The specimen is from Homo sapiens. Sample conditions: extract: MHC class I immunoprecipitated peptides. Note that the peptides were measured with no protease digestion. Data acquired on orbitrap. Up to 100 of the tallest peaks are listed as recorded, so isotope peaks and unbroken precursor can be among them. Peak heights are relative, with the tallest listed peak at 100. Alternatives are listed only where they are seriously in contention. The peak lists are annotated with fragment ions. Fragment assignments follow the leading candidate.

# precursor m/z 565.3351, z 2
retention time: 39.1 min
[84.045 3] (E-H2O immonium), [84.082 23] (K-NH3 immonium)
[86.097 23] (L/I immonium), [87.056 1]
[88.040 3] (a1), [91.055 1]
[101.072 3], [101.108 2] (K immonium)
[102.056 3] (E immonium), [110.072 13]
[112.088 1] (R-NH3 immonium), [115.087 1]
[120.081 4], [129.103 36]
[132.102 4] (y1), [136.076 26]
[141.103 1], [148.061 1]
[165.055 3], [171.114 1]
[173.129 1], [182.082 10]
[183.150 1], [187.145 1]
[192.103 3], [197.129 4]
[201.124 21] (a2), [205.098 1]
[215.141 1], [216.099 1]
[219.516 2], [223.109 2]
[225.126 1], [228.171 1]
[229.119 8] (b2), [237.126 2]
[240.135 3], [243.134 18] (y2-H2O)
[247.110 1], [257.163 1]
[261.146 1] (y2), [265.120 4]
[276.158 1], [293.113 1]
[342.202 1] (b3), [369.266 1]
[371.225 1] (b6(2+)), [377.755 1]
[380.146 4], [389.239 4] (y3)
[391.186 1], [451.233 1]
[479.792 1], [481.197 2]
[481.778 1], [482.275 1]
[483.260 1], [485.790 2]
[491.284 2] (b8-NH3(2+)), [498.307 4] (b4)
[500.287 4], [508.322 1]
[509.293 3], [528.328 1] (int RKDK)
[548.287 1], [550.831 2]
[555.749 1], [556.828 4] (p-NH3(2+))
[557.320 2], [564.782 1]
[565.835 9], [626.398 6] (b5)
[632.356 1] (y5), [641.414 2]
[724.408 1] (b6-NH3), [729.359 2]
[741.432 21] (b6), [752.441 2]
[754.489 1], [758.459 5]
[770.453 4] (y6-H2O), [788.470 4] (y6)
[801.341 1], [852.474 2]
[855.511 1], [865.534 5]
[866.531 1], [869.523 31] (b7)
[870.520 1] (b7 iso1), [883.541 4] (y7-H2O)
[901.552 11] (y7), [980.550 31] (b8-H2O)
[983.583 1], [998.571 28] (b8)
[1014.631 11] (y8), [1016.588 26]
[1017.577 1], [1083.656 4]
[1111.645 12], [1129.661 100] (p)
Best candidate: DLLRKDKEL, probability 99%
Elemental formula: C49H88N14O16; Bond coverage: 8 of 8; Source protein: RNA polymerase II subunit A C-terminal domain phosphatase SSU72 (SSU72, Q9NP77); Order not fixed by the main ion series: none